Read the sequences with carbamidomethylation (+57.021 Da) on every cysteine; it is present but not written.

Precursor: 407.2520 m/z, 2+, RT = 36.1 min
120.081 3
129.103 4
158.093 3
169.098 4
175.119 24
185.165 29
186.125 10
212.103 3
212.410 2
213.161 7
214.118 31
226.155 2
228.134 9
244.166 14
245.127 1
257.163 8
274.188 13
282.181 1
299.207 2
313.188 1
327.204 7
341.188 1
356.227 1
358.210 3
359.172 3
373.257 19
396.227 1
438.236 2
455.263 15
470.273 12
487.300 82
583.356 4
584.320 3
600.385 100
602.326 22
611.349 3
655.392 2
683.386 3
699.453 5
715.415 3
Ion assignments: 158.093 (y1-NH3), 175.119 (y1), 185.165 (int. VL-CO), 186.125 (a3), 213.161 (int. VL), 214.118 (b3), 228.134 (int. LN), 257.163 (y2-NH3), 274.188 (y2), 299.207 (a4), 313.188 (int. NVV), 327.204 (b4), 356.227 (y3-NH3), 373.257 (y3), 470.273 (y4-NH3), 487.300 (y4), 583.356 (y5-NH3), 600.385 (y5), 699.453 (y6)
Matches:
  GGVLNVVR: 99%
Formula: C35H64N12O10
Calculated mass: 812.4868 Da
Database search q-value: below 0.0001
Protein's organism: Brucella abortus
Measured neutral mass: 812.489 Da

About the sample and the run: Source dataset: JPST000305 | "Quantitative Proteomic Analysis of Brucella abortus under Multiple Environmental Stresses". The sample was sourced from Brucella abortus. Sample details: strain: 104-M; material: cells. Proteins were subjected to digestion with trypsin. Data acquired on Q Exactive.